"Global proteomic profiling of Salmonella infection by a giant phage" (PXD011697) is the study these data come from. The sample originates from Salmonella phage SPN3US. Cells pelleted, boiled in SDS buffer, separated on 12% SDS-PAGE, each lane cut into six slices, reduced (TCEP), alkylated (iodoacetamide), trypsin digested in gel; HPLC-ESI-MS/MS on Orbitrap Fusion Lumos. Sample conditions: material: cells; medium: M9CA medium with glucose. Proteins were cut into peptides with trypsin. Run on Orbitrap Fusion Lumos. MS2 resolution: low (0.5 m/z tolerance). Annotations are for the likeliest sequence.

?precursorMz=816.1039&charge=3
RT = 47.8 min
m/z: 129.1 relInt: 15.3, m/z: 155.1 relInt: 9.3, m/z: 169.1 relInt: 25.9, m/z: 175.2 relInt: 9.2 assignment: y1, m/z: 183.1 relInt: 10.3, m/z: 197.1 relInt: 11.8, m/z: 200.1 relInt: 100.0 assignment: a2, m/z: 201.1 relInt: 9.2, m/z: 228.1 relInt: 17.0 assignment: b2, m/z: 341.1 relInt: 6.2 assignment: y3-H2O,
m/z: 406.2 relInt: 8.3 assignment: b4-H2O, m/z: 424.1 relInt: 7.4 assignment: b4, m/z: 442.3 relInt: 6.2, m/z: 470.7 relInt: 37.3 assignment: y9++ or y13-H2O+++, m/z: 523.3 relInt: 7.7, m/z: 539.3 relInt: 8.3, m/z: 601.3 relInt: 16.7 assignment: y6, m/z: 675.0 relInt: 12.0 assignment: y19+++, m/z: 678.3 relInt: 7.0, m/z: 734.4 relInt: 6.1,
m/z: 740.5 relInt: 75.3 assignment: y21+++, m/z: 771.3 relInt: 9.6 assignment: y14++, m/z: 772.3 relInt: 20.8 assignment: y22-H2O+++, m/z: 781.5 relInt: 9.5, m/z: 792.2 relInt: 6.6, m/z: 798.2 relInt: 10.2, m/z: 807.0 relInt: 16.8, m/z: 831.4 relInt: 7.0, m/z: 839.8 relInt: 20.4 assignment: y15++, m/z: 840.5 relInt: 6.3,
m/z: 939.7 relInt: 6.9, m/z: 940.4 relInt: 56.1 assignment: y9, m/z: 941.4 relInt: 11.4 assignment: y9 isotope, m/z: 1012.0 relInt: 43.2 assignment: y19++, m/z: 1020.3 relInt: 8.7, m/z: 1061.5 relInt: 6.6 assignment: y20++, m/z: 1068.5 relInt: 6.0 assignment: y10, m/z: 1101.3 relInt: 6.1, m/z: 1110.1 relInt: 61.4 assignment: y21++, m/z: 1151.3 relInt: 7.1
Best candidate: NIPVGSTVHNVEMKPGK[Carbamidomethyl]GGQLAR [0.70]